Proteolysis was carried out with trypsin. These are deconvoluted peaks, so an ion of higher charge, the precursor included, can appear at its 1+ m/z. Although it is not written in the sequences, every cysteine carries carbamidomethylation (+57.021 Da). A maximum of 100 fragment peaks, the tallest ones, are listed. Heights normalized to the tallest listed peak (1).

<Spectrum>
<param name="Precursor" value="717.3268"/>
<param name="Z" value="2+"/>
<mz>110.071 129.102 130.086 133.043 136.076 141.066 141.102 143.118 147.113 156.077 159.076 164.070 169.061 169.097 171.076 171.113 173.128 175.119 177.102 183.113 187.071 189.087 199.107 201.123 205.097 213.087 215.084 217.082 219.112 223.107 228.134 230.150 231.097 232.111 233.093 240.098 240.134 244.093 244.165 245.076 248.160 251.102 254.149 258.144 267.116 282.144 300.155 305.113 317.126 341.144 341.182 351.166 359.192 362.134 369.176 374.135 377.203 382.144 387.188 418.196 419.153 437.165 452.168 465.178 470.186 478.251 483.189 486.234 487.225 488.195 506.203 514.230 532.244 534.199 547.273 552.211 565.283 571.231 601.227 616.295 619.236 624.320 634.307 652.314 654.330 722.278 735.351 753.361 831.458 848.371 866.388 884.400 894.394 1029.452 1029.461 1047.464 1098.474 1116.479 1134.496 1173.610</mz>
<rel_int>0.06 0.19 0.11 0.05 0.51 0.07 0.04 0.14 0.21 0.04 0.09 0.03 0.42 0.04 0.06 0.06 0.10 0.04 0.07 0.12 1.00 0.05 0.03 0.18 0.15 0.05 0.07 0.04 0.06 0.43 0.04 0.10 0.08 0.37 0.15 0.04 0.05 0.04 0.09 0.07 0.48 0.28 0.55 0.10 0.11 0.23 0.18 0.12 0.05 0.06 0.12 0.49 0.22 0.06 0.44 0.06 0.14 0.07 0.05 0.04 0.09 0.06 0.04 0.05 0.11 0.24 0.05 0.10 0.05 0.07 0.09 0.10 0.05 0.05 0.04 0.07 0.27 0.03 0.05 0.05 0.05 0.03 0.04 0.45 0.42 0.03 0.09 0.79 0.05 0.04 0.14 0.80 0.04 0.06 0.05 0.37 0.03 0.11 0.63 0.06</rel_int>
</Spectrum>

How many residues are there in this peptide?
The peptide is 13 residues long.

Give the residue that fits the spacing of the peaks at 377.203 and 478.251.
The step is 101.048; threonine (T) has residue mass 101.048 and matches it.

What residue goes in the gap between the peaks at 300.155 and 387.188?
A residue mass of 87.032, that of serine (S), matches the observed gap of 87.033.

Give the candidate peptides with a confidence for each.
EGISYMTSSTETK (99%)

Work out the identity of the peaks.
{"187.071": "b2", "884.400": "y8", "753.361": "y7", "1134.496": "y10", "136.076": "imm Y", "248.160": "y2", "652.314": "y6", "369.176": "b4-H2O", "223.107": "int. SY-CO", "169.061": "b2-H2O", "1047.464": "y9", "251.102": "int. SY", "565.283": "y5", "478.251": "y4", "282.144": "b3-H2O", "359.192": "y3-H2O", "147.113": "y1", "129.102": "y1-H2O", "201.123": "int. IS", "300.155": "b3", "233.093": "int. MT", "143.118": "int. GI-CO", "377.203": "y3", "866.388": "y8-H2O", "183.113": "int. IS-H2O", "1116.479": "y10-H2O", "130.086": "y1-NH3", "230.150": "y2-H2O", "173.128": "int. IS-CO", "258.144": "int. GIS", "735.351": "y7-H2O", "159.076": "a2", "231.097": "int. TE", "382.144": "int. SYM", "215.084": "int. MT-H2O", "1029.452": "y9-H2O", "171.113": "int. GI", "171.076": "int. TS-H2O", "387.188": "b4", "189.087": "int. TS", "532.244": "b5-H2O", "483.189": "int. SYMT", "240.134": "int. GIS-H2O", "213.087": "int. TE-H2O", "634.307": "y6-H2O", "547.273": "y5-H2O"}